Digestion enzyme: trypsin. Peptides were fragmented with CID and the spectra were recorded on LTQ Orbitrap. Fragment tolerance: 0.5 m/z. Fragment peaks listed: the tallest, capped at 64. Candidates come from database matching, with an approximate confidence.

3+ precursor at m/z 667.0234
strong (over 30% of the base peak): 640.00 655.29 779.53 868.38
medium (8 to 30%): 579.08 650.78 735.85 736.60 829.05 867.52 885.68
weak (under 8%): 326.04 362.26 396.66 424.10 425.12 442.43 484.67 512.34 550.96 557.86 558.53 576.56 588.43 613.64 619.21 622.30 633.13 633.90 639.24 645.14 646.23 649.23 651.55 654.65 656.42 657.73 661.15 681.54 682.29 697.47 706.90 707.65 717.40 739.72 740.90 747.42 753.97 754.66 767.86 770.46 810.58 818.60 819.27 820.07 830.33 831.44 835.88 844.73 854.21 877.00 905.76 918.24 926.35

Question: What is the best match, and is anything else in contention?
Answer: QTLVSGLGEM[+15.9949]HLEIISQK
Match confidence: confident, 99%

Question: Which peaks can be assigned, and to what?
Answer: 362.26 = y3 | 588.43 = y5 | 717.40 = y6 | 557.86 = y9^2+ | 622.30 = y10^2+ | 650.78 = y11^2+ | 735.85 = y13^2+ | 779.53 = y14^2+ | 829.05 = y15^2+ | 885.68 = y16^2+ | 867.52 = b9-H2O